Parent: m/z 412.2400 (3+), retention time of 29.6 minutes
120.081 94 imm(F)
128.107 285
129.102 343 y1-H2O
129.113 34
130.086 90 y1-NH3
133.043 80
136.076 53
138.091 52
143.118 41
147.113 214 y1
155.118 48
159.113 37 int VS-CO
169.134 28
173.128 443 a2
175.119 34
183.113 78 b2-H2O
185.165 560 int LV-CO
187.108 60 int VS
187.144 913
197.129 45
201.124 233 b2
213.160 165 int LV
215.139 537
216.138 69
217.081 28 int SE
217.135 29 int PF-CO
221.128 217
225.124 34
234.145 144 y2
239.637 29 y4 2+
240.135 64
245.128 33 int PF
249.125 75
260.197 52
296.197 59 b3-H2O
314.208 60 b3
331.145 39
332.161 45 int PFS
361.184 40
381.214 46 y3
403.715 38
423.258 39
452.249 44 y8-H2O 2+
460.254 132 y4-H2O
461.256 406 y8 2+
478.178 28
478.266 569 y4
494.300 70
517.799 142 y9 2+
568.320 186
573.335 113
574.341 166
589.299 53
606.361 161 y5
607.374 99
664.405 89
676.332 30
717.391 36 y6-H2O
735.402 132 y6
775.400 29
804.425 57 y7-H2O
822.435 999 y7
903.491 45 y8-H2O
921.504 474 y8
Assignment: ISLVSEKPFSK - 99%
Mods: none
Molecular formula: C57H95N13O17
Precursor mass error: +1.0 ppm
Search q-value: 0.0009
Measured neutral mass: 1233.698 Da

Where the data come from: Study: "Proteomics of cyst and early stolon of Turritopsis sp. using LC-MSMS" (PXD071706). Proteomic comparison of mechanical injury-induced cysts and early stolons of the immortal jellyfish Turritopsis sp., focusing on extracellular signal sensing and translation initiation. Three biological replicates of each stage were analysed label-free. Experimental condition: organism: Turritopsis sp; material: early stolon; treatment: mechanical injury. Digestion was done with trypsin. Mass spectrometer: LTQ Orbitrap. Fragmentation method: HCD.